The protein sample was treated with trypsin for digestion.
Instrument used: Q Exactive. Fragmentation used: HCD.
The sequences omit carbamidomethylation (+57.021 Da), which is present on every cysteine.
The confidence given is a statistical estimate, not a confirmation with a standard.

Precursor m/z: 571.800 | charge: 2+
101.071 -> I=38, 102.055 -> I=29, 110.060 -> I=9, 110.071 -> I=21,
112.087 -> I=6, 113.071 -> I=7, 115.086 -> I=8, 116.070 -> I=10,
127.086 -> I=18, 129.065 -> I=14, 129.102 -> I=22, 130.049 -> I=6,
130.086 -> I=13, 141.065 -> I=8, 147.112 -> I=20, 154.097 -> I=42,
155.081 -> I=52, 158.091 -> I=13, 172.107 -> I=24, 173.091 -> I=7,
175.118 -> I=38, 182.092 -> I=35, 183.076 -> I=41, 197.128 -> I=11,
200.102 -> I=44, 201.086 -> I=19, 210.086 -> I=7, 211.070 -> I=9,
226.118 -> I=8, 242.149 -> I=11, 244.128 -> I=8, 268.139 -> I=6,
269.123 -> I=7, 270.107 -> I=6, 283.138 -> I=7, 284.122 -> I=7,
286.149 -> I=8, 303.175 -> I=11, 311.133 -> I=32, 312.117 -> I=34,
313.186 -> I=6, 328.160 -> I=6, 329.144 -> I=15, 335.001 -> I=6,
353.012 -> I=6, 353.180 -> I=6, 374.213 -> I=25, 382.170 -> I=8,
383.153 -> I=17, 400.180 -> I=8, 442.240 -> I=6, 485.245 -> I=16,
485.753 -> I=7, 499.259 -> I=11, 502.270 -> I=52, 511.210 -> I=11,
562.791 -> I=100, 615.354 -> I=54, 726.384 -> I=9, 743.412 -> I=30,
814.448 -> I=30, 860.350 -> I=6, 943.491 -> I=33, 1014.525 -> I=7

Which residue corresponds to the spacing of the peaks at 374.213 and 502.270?
Gap: 128.057 | Match: glutamine (Q) | Residue mass: 128.059

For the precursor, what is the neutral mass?
The neutral mass is 1141.585 Da, from (m/z − 1.00728) × 2.

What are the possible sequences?
QAEAQIQAQR [very strong]

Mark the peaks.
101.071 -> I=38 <a1>, 102.055 -> I=29 <immonium E>, 110.060 -> I=9 <unassigned>, 110.071 -> I=21 <unassigned>,
112.087 -> I=6 <immonium R-NH3>, 113.071 -> I=7 <unassigned>, 115.086 -> I=8 <unassigned>, 116.070 -> I=10 <unassigned>,
127.086 -> I=18 <unassigned>, 129.065 -> I=14 <unassigned>, 129.102 -> I=22 <unassigned>, 130.049 -> I=6 <unassigned>,
130.086 -> I=13 <unassigned>, 141.065 -> I=8 <unassigned>, 147.112 -> I=20 <unassigned>, 154.097 -> I=42 <unassigned>,
155.081 -> I=52 <unassigned>, 158.091 -> I=13 <y1-NH3>, 172.107 -> I=24 <a2>, 173.091 -> I=7 <AE-CO internal>,
175.118 -> I=38 <y1>, 182.092 -> I=35 <b2-H2O>, 183.076 -> I=41 <b2-NH3>, 197.128 -> I=11 <unassigned>,
200.102 -> I=44 <b2>, 201.086 -> I=19 <AE internal>, 210.086 -> I=7 <unassigned>, 211.070 -> I=9 <unassigned>,
226.118 -> I=8 <unassigned>, 242.149 -> I=11 <QI internal>, 244.128 -> I=8 <unassigned>, 268.139 -> I=6 <unassigned>,
269.123 -> I=7 <unassigned>, 270.107 -> I=6 <unassigned>, 283.138 -> I=7 <unassigned>, 284.122 -> I=7 <unassigned>,
286.149 -> I=8 <y2-NH3>, 303.175 -> I=11 <y2>, 311.133 -> I=32 <b3-H2O>, 312.117 -> I=34 <b3-NH3>,
313.186 -> I=6 <AQI internal>, 328.160 -> I=6 <QAQ internal>, 329.144 -> I=15 <b3>, 335.001 -> I=6 <unassigned>,
353.012 -> I=6 <unassigned>, 353.180 -> I=6 <unassigned>, 374.213 -> I=25 <y3>, 382.170 -> I=8 <b4-H2O>,
383.153 -> I=17 <b4-NH3>, 400.180 -> I=8 <b4>, 442.240 -> I=6 <unassigned>, 485.245 -> I=16 <y4-NH3>,
485.753 -> I=7 <unassigned>, 499.259 -> I=11 <unassigned>, 502.270 -> I=52 <y4>, 511.210 -> I=11 <b5-NH3>,
562.791 -> I=100 <p-H2O^2>, 615.354 -> I=54 <y5>, 726.384 -> I=9 <y6-NH3>, 743.412 -> I=30 <y6>,
814.448 -> I=30 <y7>, 860.350 -> I=6 <unassigned>, 943.491 -> I=33 <y8>, 1014.525 -> I=7 <y9>

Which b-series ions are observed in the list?
b2, b3 and b4.